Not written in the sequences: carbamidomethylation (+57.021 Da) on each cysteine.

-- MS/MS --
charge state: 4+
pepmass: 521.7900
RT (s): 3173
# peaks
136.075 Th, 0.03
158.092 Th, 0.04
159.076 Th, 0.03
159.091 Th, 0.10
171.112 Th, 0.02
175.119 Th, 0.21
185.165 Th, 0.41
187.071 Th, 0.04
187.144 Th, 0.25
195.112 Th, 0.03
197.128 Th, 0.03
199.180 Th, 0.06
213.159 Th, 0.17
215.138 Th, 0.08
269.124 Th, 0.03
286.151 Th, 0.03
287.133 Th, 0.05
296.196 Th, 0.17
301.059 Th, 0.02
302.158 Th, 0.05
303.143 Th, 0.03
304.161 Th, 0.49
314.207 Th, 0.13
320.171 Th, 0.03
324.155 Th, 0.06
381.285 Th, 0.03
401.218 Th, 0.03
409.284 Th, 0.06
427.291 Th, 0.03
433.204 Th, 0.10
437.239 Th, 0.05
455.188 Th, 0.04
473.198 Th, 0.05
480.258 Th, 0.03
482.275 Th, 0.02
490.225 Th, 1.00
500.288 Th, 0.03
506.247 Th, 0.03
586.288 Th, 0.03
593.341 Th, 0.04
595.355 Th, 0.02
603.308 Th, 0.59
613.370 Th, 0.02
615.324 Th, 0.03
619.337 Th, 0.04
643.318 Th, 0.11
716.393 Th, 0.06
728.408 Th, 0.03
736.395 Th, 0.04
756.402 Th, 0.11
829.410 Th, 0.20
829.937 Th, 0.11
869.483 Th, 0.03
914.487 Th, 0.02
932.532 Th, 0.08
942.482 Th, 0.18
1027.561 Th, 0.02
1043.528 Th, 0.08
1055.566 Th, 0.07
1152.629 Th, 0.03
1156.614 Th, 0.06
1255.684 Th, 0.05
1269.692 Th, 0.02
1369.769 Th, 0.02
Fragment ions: y1 175.119, y2 304.161, y3 433.204, y4 490.225, y5 603.308, y5(2+) 302.158, y6 716.393, y9 1055.566, y10 1152.629, y12(2+) 736.395, b2 213.159, b3 314.207, b4 427.291, b5 613.370, b7 932.532, b10 1255.684, y1-17 158.092, y2-18 286.151, y2-17 287.133, y4-17 473.198, y5-17 586.288, b3-18 296.196, b4-18 409.284, b5-18 595.355, b10-18(2+) 619.337, a2 185.165, internal GE-28 159.076, internal LG 171.112, internal GE 187.071, internal IT-28 187.144, internal PP 195.112, internal IT-18 197.128, internal IT 215.138, internal YR 320.171, internal PPE 324.155, internal TLW 401.218, internal PPEL 437.239, internal RPPE 480.258, internal WYR 506.247, Y immonium 136.075, W immonium 159.091
Best candidate: VITLWYRPPELLLGEER (99%)
Chemical formula: C98H154N24O26
Theoretical neutral mass: 2083.1466 Da
Error: -7.5 ppm
Share of listed intensity explained: 78%
Precursor neutral mass: 2083.131 Da
Order taken from the database: V1-I2, Y6-R7, P9-E10

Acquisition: The sample was sourced from Homo sapiens. Digestion: trypsin. Fragmented using HCD.